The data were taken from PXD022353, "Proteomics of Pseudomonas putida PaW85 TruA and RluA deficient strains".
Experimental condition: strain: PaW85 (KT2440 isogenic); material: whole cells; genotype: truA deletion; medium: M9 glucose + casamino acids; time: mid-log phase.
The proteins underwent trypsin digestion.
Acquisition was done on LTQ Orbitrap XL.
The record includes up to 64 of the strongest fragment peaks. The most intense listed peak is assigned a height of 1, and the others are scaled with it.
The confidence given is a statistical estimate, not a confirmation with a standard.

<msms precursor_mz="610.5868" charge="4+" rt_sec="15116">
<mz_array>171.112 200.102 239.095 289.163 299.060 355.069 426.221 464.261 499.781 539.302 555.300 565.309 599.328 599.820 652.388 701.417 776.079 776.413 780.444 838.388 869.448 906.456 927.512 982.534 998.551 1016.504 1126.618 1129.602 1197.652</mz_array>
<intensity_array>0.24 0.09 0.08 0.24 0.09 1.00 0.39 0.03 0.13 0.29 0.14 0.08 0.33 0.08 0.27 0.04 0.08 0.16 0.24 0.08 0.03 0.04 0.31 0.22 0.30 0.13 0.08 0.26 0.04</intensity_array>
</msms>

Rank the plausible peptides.
LGAGGIREVEFIAQAFQLIHGGR
Conf.: very high, 99%
Alternative assignments: -

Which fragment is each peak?
426.22 y4; 599.33 y11²⁺; 927.51 y8; 998.55 y9; 539.30 y5; 652.39 y6; 1129.60 b11; 171.11 b2; 289.16 y3; 780.44 y7; 982.53 b10; 776.41 y22³⁺ iso1; 555.30 y10-NH3²⁺; 499.78 y9²⁺; 200.10 AQ internal; 776.08 y22³⁺; 565.31 b11²⁺; 1126.62 y10; 1197.65 y11; 464.26 y8²⁺

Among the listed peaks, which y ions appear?
y3, y4, y5, y6, y7, y8, y9, y10, y11 and y22.